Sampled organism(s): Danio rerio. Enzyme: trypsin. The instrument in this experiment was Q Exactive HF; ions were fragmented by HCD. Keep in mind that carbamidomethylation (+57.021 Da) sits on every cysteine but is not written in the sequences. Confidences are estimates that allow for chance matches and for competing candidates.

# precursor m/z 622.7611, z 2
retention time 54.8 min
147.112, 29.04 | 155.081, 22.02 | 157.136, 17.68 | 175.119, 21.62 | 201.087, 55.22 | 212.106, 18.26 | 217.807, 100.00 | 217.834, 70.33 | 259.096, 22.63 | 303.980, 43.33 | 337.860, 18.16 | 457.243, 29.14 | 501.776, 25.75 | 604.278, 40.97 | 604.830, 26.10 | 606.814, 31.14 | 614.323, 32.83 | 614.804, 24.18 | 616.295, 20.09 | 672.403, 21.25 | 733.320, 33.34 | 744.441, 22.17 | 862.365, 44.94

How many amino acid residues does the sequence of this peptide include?
It contains 10 residues.

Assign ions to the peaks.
{"147.112": "y1", "457.243": "y3", "604.278": "y4", "733.320": "y5", "862.365": "y6", "155.081": "a2"}

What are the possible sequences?
[Gln->pyro-Glu]-QAAEEEM[Oxidation]YFK (prob. 99%)

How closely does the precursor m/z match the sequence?
m/z calculated: 622.7606. Resulting error: +0.8 ppm.

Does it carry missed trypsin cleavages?
No.

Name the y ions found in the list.
y1, y3, y4, y5 and y6.

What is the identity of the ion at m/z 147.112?
m/z 147.112, ion y1, the last residue (K), charge 1+.